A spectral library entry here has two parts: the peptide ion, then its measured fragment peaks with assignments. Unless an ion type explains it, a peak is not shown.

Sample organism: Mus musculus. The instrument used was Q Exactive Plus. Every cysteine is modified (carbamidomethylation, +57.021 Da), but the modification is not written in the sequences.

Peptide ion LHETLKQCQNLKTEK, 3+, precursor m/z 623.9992
<pre>
129.102   68% y1-H2O
130.086   14% y1-NH3
133.043   7% imm. C(cam)
147.112   22% y1
223.154   24% a2
251.149   100% b2
258.143   7% y2-H2O
276.154   8% y2
377.202   21% y3
380.191   21% b3
481.240   8% b4
505.298   8% y4
586.304   80% y14+++
594.321   6% b5
618.323   12% precursor-NH3+++
638.837   12% y10++
695.380   7% y11++
732.427   9% y6
737.381   8% y12-NH3++
745.901   24% y12++
801.417   24% y13-H2O++
810.422   61% y13++
878.953   8% y14++
1020.503   19% y8
1131.554   6% y9-NH3
1148.565   12% y9
</pre>
Estimated confidence: very strong, 99%

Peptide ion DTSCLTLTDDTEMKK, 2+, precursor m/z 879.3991
<pre>
129.102   36% y1-H2O
130.086   8% y1-NH3
133.043   14% imm. C(cam)
147.112   14% y1
189.086   15% a2
199.070   12% b2-H2O
215.138   6% LT internal
217.081   27% b2
246.126   10% CL-CO internal
248.069   20% SC internal
260.141   7% MK internal
274.120   7% CL internal
275.207   14% y2
286.102   20% b3-H2O
357.158   6% CLT-H2O internal
361.154   5% SCL internal
375.166   7% CLT internal
406.247   16% y3
446.131   20% b4-H2O
462.199   7% TSCL internal
464.143   14% b4
535.293   6% y4
559.218   5% b5-H2O
577.228   8% b5
636.337   18% y5
660.257   10% b6-H2O
678.272   8% b6
727.839   5% y12++
751.361   18% y6
771.363   9% y13++
866.389   22% y7
870.396   7% precursor-H2O++
967.436   64% y8
1080.520   56% y9
1163.552   9% y10-H2O
1181.567   100% y10
1276.644   5% y11-H2O
1294.653   38% y11
1454.683   11% y12
</pre>
Estimated confidence: very strong, 99%